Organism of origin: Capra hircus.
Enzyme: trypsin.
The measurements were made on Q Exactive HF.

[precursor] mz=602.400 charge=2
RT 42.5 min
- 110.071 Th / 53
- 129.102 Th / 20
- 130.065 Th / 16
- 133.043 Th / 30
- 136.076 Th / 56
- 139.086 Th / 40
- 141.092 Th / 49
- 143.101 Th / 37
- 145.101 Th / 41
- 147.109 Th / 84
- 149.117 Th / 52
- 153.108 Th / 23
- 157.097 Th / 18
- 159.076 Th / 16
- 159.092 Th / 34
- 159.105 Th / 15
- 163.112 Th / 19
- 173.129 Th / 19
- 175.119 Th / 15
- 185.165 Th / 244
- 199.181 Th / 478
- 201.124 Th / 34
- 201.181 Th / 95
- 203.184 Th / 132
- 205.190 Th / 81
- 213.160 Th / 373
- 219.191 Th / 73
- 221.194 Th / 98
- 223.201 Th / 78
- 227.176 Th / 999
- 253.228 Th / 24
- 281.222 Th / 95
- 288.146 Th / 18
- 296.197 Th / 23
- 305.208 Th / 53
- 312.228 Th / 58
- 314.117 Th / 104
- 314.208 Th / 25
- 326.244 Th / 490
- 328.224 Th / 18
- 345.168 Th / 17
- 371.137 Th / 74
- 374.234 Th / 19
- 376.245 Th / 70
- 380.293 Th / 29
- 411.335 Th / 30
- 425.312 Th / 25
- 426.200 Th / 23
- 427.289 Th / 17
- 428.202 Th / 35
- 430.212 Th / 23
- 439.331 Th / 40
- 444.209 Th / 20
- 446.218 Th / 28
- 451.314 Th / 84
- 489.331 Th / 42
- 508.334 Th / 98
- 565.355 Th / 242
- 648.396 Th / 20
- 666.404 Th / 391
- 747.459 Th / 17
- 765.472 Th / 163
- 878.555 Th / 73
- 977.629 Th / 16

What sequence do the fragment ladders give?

For the precursor at m/z 602.400 in charge state 2+, the neutral mass is 1202.785 Da.

The y series goes from the C-terminus, and its starting value is water plus a proton (19.018):
y1 451.314: +432.296 = K(+304.21)
y2 508.334: +57.020 = G
y3 565.355: +57.021 = G
y4 666.404: +101.049 = T
y5 765.472: +99.068 = V
y6 878.555: +113.083 = L/I
y7 977.629: +99.074 = V
Last y ion to whole peptide (MH+): 226.16 = perhaps L/I + L/I

The b series is read from the N-terminus and starts from a proton (1.007):
b2 227.176: +226.169 = perhaps L/I + L/I
b3 326.244: +99.068 = V
b4 439.331: +113.087 = L/I

The steps fix <226.169>VLVTGGK(itraq8), where a mass stands for residues that they leave open. Each L may be isoleucine.

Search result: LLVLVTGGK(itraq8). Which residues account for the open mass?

226.169: LL, 226.168 by calculation
Peptide mass: 1202.791 Da (calculated).

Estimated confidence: very high
Assigned peaks:
* 159.08 = TG internal
* 185.17 = LV-CO internal
* 199.18 = a2
* 213.16 = LV internal
* 227.18 = b2
* 296.20 = LVT-H2O internal
* 305.21 = intact tag
* 312.23 = VLV internal
* 314.21 = LVT internal
* 326.24 = b3
* 374.23 = y5-H2O++
* 425.31 = LVLV internal
* 439.33 = b4
* 451.31 = y1
* 508.33 = y2
* 565.36 = y3
* 648.40 = y4-H2O
* 666.40 = y4
* 747.46 = y5-H2O
* 765.47 = y5
* 878.56 = y6
* 977.63 = y7